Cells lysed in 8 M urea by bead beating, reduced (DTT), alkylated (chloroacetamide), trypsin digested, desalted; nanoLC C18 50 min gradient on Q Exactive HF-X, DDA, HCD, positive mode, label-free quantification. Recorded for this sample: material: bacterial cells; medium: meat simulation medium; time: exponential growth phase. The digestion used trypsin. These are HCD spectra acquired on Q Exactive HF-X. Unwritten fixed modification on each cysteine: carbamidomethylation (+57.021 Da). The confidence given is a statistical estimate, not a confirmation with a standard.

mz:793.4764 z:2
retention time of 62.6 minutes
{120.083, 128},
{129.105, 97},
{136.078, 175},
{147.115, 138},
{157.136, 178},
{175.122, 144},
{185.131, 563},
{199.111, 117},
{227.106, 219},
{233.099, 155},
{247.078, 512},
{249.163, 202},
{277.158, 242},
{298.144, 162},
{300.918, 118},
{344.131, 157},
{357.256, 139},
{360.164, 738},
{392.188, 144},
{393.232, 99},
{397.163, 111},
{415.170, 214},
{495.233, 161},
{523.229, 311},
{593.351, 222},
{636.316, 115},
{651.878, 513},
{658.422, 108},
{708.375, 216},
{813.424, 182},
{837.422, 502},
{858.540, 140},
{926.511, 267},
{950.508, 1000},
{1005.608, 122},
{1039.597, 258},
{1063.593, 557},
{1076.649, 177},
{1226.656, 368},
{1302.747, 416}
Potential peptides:
1. ALVPEAFSISLTPLK - 99%
Modifications: none
Peak labels: immonium F = 120.083 | y1-H2O = 129.105 | y1 = 147.115 | a2 = 157.136 | b2 = 185.131 | internal PEA = 298.144 | y3 = 357.256 | y12²⁺ = 651.878 | y6 = 658.422 | y8 = 858.540 | y9 = 1005.608 | y10 = 1076.649 | y12 = 1302.747
Probable co-eluting peptide: MDIYIIEDSIAFR, 2+, precursor 793.41. Ions: y1 = 175.122 | b2 = 247.078 | b3 = 360.164 | y3 = 393.232 | b4 = 523.229 | y5 = 593.351 | b5 = 636.316 | y6 = 708.375 | y7 = 837.422 | y8 = 950.508 | y9 = 1063.593 | y10 = 1226.656